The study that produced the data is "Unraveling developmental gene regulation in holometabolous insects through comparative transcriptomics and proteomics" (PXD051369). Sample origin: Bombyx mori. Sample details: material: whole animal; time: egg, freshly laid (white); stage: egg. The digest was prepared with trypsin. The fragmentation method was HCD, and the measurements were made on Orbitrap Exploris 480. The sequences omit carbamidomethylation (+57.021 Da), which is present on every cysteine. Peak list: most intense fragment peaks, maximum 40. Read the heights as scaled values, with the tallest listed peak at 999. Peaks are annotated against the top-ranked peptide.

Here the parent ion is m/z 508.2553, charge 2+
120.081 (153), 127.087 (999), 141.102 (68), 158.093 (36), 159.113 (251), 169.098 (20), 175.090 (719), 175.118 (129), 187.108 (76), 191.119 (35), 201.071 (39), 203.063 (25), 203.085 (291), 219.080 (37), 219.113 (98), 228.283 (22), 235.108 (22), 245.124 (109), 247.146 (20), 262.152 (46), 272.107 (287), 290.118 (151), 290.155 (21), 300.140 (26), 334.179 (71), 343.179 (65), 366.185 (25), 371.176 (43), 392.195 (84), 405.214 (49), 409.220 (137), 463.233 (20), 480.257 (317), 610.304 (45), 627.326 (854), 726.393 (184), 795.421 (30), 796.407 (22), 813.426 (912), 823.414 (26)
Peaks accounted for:
ion	m/z
y1	175.118
y2	262.152
y3	409.220
y4	480.257
y5	627.326
y6	726.393
y7	813.426
b2	203.085
b3	290.118
y1-NH3	158.093
y2-NH3	245.124
y3-NH3	392.195
y4-NH3	463.233
y5-NH3	610.304
y7-H2O	795.421
y7-NH3	796.407
b3-H2O	272.107
b4-H2O	371.176
a2	175.090
internal SV-CO	159.113
internal SV-H2O	169.098
internal SV	187.108
internal FA-CO	191.119
internal MS-H2O	201.071
internal MS	219.080
internal FA	219.113
internal FS	235.108
internal VF	247.146
internal SVF	334.179
internal FAF	366.185
internal SVFA	405.214
immonium F	120.081
Sequences that fit:
1) AMSVFAFSR (confidence 99%)
Modifications: none; Formula: C46H70N12O12S; Calculated monoisotopic mass: 1014.4957 Da; Precursor error: +0.4 ppm; Explained intensity: 81%; Backbone bonds with an ion: 7 of 8; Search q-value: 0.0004; Protein match: Transferrin (692564, O97158); Taxon: Bombyx mori; Observed mass: 1014.496 Da